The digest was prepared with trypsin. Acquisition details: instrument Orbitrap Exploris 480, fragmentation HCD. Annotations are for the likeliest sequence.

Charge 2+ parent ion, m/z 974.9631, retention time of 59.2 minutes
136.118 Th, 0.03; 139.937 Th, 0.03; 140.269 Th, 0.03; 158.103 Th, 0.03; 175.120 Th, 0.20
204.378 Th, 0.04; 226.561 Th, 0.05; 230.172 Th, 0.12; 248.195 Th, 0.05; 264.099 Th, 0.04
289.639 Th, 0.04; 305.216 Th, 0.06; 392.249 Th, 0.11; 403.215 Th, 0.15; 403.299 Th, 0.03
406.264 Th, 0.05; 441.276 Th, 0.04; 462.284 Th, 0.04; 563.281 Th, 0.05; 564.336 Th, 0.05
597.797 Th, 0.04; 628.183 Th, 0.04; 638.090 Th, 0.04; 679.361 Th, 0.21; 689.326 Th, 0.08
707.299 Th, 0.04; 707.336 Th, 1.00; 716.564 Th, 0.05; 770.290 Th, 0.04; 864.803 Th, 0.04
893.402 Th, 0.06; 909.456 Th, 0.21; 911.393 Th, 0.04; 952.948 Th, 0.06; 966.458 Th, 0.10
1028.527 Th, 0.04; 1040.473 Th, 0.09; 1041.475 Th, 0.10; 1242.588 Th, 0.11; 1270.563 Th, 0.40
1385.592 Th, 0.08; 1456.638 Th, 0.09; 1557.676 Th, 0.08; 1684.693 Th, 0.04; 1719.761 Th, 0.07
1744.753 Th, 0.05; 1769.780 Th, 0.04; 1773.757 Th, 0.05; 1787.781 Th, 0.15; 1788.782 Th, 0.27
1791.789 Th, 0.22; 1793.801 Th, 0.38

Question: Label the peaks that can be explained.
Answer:
ion	m/z
y7	707.336
y12	1270.563
b4	679.361
b6	909.456
y1	175.120
b9	1242.588
b1	392.249
prec-NH3++	966.458
y10 M+1	1041.475
y14	1456.638
y10	1040.473
y13	1385.592
y15	1557.676
y7-H2O	689.326
y9	893.402
intact tag	305.216
b3	564.336
y5	563.281

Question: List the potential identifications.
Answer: [+304.2071]-STADTEFADGSTTGER
Conf.: 99%